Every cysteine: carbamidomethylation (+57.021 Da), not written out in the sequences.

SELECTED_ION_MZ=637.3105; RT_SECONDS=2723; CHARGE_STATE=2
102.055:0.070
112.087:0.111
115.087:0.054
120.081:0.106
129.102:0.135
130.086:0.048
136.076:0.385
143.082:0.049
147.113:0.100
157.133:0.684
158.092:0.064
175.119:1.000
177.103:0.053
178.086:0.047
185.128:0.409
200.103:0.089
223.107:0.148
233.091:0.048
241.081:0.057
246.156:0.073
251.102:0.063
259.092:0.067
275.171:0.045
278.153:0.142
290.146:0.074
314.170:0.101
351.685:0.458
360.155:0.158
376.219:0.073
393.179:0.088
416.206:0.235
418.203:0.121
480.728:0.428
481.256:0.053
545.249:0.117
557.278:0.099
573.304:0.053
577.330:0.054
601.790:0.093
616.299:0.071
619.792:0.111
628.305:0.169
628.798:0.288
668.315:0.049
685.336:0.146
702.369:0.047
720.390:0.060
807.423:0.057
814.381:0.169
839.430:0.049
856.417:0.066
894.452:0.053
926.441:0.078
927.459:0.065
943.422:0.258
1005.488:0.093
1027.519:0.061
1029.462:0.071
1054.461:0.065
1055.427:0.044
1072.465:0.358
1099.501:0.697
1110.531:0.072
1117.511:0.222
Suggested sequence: ALEEEQRQDR, very high
Chemical formula: C50H84N18O21
Calculated monoisotopic mass: 1272.6058 Da
Intensity explained: 66%
Bonds covered: 8 of 9
Measured neutral mass: 1272.606 Da
Explained peaks: 175.12 [y1], 290.15 [y2], 418.20 [y3], 702.37 [y5], 351.69 [y5^2+], 416.21 [y6^2+], 480.73 [y7^2+], 545.25 [y8^2+], 601.79 [y9^2+], 185.13 [b2], 314.17 [b3], 856.42 [b7], 1099.50 [b9], 158.09 [y1-17], 557.28 [y4-17], 685.34 [y5-17], 814.38 [y6-17], 943.42 [y7-17], 1072.47 [y8-17], 157.13 [a2], 628.31 [p-18^2+], 628.80 [p-17^2+], 241.08 [EE-18 internal], 259.09 [EE internal], 102.06 [imm(E)], 112.09 [imm(R-17)]

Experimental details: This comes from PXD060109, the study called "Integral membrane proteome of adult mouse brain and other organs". Species sampled: Mus musculus. Sample conditions: genotype: wild type; material: heart; extract: integral membrane fraction (carbonate-extracted); time: adult. The digesting enzyme was trypsin.